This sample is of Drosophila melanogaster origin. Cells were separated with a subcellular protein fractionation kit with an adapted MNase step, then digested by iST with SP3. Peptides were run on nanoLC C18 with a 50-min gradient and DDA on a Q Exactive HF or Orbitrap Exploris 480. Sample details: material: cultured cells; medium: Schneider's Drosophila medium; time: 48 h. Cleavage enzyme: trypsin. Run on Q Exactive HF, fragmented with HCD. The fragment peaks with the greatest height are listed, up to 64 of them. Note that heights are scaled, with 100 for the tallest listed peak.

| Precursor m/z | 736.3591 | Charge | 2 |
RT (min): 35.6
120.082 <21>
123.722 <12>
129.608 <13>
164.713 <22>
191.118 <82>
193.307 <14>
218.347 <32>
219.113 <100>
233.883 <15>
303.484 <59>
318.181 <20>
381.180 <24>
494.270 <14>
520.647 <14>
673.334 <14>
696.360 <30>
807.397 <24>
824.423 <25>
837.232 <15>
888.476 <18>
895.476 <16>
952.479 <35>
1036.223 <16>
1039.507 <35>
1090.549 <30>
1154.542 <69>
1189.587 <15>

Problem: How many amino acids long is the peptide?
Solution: 14 residues in total.

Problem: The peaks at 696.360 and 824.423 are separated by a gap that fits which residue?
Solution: For a gap of 128.063, the match is glutamine (Q), with residue mass 128.059.

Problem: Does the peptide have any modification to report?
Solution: Affirmative: oxidation on M12.

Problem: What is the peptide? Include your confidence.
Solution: AFVDSGAQTTIM[Oxidation]SK (prob. 99%)

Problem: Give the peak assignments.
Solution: 381.180 y3, 494.270 y4, 696.360 y6, 824.423 y7, 952.479 y9, 1039.507 y10, 1154.542 y11, 219.113 b2, 318.181 b3, 807.397 y7-NH3, 888.476 y9-CH4SO, 191.118 a2, 120.082 imm. F

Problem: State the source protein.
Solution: AT13091p (rngo, Q9VXF9), residues 254 to 267.

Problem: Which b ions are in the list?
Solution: b2 and b3.